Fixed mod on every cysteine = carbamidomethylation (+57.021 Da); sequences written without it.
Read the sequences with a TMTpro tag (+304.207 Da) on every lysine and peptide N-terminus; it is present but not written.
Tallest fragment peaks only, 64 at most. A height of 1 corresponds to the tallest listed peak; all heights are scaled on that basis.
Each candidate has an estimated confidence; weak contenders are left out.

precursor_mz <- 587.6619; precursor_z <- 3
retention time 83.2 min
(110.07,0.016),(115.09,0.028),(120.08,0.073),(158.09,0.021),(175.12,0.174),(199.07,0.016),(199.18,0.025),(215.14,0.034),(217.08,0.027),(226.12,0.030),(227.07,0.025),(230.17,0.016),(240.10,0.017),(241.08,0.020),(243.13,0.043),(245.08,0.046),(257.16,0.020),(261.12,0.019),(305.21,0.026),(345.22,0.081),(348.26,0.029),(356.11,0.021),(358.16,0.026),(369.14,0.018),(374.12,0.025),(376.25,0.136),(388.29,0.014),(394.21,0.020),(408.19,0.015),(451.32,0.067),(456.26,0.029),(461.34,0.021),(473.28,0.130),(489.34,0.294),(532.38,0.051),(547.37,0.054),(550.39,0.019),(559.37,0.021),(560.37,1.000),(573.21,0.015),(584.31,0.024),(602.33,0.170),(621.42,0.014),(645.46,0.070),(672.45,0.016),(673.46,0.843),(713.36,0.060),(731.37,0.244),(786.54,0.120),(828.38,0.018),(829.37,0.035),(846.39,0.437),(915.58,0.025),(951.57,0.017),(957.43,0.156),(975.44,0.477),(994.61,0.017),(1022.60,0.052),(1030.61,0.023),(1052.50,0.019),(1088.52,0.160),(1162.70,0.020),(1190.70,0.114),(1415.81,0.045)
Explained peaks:
ion	m/z
y1	175.12
y3	345.22
y4	473.28
y5	602.33
y6	731.37
y7	846.39
y8	975.44
y9	1088.52
b1	376.25
b2	489.34
b3	560.37
b4	673.46
b5	786.54
b6	915.58
b7	1030.61
y1-NH3	158.09
y2-NH3	257.16
y4-NH3	456.26
y5-H2O	584.31
y6-H2O	713.36
y7-H2O	828.38
y7-NH3	829.37
y8-H2O	957.43
a1	348.26
a2	461.34
a3	532.38
a4	645.46
internal LE-CO	215.14
internal ED-CO	217.08
internal ED-H2O	227.07
internal LE	243.13
internal ED	245.08
internal EDE-H2O	356.11
internal LED	358.16
internal EDE	374.12
cleaved tag	305.21
Proposed sequence: ALALLEDEEQAVR (0.99)
PTMs: only the fixed ones
Chemical formula: C70[13C]7H130N18[15N]2O26
Calculated monoisotopic mass: 1759.9641 Da
Mass error: -0.1 ppm
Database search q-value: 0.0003
Organism: Rattus norvegicus
Neutral mass: 1759.964 Da
Order not fixed by the main ion series: A11-V12

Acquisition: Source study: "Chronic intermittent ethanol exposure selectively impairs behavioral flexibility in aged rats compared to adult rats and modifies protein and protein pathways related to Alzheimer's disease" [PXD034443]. Origin (species): Rattus norvegicus. Experimental condition: material: hippocampus; time: young adult (8 weeks old at start); tmt mix: ethanol gavage and water gavage rats; fraction: 18. Enzymatic digestion was performed using trypsin. The instrument was Q Exactive HF.